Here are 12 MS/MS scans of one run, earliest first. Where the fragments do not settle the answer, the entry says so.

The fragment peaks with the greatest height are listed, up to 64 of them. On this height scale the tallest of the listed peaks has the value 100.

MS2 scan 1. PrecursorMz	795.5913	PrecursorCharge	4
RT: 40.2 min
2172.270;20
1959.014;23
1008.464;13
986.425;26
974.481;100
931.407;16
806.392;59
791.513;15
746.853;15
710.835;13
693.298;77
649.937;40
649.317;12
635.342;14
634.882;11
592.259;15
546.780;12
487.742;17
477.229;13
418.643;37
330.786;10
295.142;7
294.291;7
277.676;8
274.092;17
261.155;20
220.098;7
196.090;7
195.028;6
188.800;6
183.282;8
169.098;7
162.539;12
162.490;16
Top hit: TKEYISNDAAQS[+79.9663]DDDEKSQPALTDTDGGK
Confidence: very low
Alternatives: TKEYISNDAAQSDDDEKS[+79.9663]QPALTDTDGGK [very low]; TKEYIS[+79.9663]NDAAQSDDDEKSQPALTDTDGGK [very low]
Same sequence; the site is what is uncertain.
Source protein: WD repeat-containing protein 44 (LOC113076767, A0A6P6N7Q6)
Assigned peaks (best match):
PA internal 169.10
y3 261.16
y5 477.23
y10 2+ 487.74
y6 592.26
b5 635.34
y7 693.30
y8 806.39
y10 974.48

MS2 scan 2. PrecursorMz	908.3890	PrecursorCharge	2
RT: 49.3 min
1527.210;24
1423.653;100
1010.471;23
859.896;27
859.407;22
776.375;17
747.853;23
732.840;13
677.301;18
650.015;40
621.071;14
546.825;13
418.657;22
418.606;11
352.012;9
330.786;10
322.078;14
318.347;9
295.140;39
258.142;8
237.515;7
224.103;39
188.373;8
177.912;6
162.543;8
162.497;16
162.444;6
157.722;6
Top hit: S[+79.9663]PGAPSQTSFVNC[+57.0215]QQK
Confidence: fairly high
Alternatives: nothing close
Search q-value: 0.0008
Assigned peaks:
b3-H3PO4 224.10
y2-NH3 258.14
b4-H3PO4 295.14
b3 322.08
y5 677.30
y13 2+ 747.85
y6 776.38
parent-H3PO4 2+ 859.41
y8 1010.47
y12 1423.65

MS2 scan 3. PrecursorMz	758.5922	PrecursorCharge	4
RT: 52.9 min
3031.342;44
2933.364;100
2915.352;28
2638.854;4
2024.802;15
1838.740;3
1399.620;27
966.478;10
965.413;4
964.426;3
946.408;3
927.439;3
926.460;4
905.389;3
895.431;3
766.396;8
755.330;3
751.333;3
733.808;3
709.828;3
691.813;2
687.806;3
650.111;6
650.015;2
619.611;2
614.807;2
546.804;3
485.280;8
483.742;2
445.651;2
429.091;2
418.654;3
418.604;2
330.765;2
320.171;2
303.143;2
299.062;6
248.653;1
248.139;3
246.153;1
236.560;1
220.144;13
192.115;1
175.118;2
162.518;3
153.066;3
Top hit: YRPS[+79.9663]SEHHNDNFSLSTIAEGSHPNVR
Confidence: low
Alternatives: YRPSS[+79.9663]EHHNDNFSLSTIAEGSHPNVR [very low]; YRPSSEHHNDNFSLS[+79.9663]TIAEGSHPNVR [very low]; YRPSSEHHNDNFS[+79.9663]LSTIAEGSHPNVR [very low]
Same sequence; the site is what is uncertain.
Assigned peaks (best match):
y1 175.12
b2-NH3 303.14
b2 320.17
y9 2+ 483.74
y4 485.28
b12-H3PO4 2+ 733.81
y7 766.40
y8 895.43
y9 966.48
parent 3031.34

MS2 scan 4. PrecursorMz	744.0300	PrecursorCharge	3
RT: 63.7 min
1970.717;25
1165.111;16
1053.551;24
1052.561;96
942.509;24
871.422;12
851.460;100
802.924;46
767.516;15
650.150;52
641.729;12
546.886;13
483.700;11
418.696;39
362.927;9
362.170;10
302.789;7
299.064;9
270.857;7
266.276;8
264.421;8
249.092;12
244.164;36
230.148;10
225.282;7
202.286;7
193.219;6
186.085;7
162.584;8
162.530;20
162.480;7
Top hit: M[+15.9949]TIS[+79.9663]PPPETKPTLSPSPEPK
Confidence: fairly high
Alternatives: nothing close
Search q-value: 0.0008 | Source protein: Uncharacterized protein LOC113116427 (LOC113116427, A0A6P6R3P4)
Assigned peaks:
TK internal 230.15
y2 244.16
b2 249.09
b3 362.17
y15 2+ 802.92
y16 2+ 851.46
y18-H3PO4 2+ 942.51
y10 1052.56

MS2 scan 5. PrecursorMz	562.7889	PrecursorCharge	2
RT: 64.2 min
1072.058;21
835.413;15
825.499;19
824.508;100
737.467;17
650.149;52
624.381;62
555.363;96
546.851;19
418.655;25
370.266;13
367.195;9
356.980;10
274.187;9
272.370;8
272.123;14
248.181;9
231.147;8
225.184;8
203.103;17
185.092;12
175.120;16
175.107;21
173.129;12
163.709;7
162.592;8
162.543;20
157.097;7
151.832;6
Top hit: TTSIS[+79.9663]PALVR
Confidence: high
Alternatives: nothing close
Assigned peaks:
a2 175.11
y1 175.12
b2-H2O 185.09
b2 203.10
b3-H2O 272.12
y2 274.19
y5 555.36
y6-H3PO4 624.38
y7-H3PO4 737.47
y8-H3PO4 824.51

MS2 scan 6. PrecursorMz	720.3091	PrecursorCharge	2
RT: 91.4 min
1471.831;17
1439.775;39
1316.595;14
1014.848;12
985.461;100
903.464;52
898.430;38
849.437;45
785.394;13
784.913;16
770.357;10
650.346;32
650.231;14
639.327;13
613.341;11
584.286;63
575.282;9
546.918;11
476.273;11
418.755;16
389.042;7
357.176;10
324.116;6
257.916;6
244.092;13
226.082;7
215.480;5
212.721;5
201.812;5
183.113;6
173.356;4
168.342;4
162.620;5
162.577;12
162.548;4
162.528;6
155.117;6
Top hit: SSS[+79.9663]ISGAMYSLEK
Confidence: low
Alternatives: S[+79.9663]SSISGAMYSLEK [very low]; SS[+79.9663]SISGAMYSLEK [very low]
Same sequence; the site is what is uncertain.
Source protein: Regulating synaptic membrane exocytosis protein 3-like (LOC113119487, A0A6P6RH70)
Assigned peaks (best match):
b3-H3PO4 244.09
b4-H3PO4 357.18
y4 476.27
y11-H3PO4 2+ 584.29
y5 639.33
y8 898.43
y9 985.46

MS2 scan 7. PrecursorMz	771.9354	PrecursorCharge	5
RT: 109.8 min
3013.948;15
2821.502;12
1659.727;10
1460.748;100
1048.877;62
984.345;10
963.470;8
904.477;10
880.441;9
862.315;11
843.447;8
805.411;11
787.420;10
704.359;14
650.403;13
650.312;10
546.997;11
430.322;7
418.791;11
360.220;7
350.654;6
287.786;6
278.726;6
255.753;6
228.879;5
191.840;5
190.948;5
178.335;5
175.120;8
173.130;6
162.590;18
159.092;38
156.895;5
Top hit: HESY[+79.9663]DSLASDHSGQEDEEWLSQVEIVTHTGPHR
Confidence: low
Alternatives: HES[+79.9663]YDSLASDHSGQEDEEWLSQVEIVTHTGPHR [very low]; HESYDS[+79.9663]LASDHSGQEDEEWLSQVEIVTHTGPHR [very low]; HESYDSLASDHS[+79.9663]GQEDEEWLSQVEIVTHTGPHR [very low]
Same sequence; the site is what is uncertain.
Assigned peaks (best match):
W immonium 159.09
y1 175.12
y6 704.36
y14 2+ 787.42
y7 805.41
b15 2+ 862.32
y8 904.48
b17 2+ 984.35
b18 2+ 1048.88
y13 1460.75

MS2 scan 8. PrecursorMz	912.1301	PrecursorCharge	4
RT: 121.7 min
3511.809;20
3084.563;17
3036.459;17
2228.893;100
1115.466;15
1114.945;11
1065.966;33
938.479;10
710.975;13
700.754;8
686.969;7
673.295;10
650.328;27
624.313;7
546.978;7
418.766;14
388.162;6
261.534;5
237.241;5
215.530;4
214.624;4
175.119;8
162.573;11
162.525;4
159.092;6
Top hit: NSWVADIQDC[+57.0215]IDPGDSGDDIELAS[+79.9663]C[+57.0215]AHSQPHR
Confidence: very low
Alternatives: NSWVADIQDC[+57.0215]IDPGDS[+79.9663]GDDIELASC[+57.0215]AHSQPHR [very low]; NSWVADIQDC[+57.0215]IDPGDSGDDIELASC[+57.0215]AHS[+79.9663]QPHR [very low]
Same sequence; the site is what is uncertain.
Assigned peaks (best match):
W immonium 159.09
y1 175.12
b3 388.16
y5 624.31
b6 673.30
y20-H3PO4 2+ 1065.97
y20 2+ 1114.95
y20 2228.89

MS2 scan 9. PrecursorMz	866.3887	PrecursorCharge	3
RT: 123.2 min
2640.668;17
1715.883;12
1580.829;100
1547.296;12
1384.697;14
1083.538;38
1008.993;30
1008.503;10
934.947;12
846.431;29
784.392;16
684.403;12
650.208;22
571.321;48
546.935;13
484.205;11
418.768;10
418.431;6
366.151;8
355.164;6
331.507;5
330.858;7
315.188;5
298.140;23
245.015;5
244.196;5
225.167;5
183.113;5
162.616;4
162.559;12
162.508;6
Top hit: S[+79.9663]LDGEFC[+57.0215]QPVSTLGEIHDGLSQK
Confidence: fairly high
Alternatives: nothing close
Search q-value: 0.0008 | Source protein: Band 4.1-like protein 1 isoform X1 (LOC113100533, A0A6P6PJY0)
Assigned peaks:
b2-H3PO4 183.11
b3-H3PO4 298.14
b4-H3PO4 355.16
b5-H3PO4 484.21
y7 784.39
y16-NH3 2+ 846.43
y17 2+ 934.95
y18 2+ 1008.50
y10 1083.54
y13 1384.70
y15 1580.83

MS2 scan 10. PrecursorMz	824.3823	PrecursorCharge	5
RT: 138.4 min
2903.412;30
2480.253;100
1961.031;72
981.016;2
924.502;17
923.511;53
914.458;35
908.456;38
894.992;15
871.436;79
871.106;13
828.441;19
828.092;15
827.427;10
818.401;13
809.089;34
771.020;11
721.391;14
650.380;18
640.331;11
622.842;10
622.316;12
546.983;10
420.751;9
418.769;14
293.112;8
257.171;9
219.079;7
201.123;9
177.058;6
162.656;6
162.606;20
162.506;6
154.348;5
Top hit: SLS[+79.9663]PSSVSSDSTYEMGFDSLDGSLHNLRPSMSGLHLVK
Confidence: very low
Alternatives: SLSPS[+79.9663]SVSSDSTYEMGFDSLDGSLHNLRPSMSGLHLVK [very low]; SLSPSS[+79.9663]VSSDSTYEMGFDSLDGSLHNLRPSMSGLHLVK [very low]; SLSPSSVSS[+79.9663]DSTYEMGFDSLDGSLHNLRPSMSGLHLVK [very low]
Same sequence; the site is what is uncertain.
Assigned peaks (best match):
b2 201.12
SM internal 219.08
YE internal 293.11
b7-H3PO4 640.33
y23 3+ 827.43
y24 3+ 871.11
y16 2+ 894.99
y17 2+ 923.51
y18 2+ 981.02
y18 1961.03
y23 2480.25
y26 2903.41

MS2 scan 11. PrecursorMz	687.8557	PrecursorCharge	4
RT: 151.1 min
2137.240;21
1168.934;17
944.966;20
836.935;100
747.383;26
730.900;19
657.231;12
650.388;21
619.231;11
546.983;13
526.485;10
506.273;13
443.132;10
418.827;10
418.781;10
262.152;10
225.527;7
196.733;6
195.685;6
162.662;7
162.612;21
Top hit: KPS[+79.9663]LQLLDTPDGLRDLGTLELMSR
Confidence: medium
Alternatives: KPSLQLLDT[+79.9663]PDGLRDLGTLELMSR [very low]
Same sequence; the site is what is uncertain.
Source protein: Synaptotagmin-12-like (LOC113043202, A0A6P6JEJ3)
Assigned peaks (best match):
y2 262.15
y4 506.27
y13 2+ 730.90
b6 747.38
y15 2+ 836.94
y17 2+ 944.97

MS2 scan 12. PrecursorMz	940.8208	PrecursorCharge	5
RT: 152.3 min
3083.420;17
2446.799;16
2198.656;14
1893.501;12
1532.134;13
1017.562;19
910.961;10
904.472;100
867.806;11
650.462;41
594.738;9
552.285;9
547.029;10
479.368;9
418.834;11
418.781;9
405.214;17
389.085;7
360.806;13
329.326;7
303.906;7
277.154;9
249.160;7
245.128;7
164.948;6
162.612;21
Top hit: IYQFPDC[+57.0215]DSDEDEDFKQQDQELKDS[+79.9663]IPFAVIGSNTVVEAK
Confidence: low
Alternatives: IYQFPDC[+57.0215]DS[+79.9663]DEDEDFKQQDQELKDSIPFAVIGSNTVVEAK [very low]
Same sequence; the site is what is uncertain.
Assigned peaks (best match):
a2 249.16
b2 277.15
b3 405.21
b4 552.29
y9 904.47
y10 1017.56

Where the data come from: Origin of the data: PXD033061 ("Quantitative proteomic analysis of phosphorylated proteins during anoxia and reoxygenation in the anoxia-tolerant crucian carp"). The specimen is from Carassius carassius. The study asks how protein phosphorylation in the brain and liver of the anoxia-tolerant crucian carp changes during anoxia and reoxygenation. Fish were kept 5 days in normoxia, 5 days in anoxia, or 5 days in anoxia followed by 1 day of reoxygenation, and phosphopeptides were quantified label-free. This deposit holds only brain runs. Conditions of this sample: material: brain; extract: phosphopeptides (TiO2 enrichment). Proteolytic enzyme: trypsin. The instrument was Q Exactive.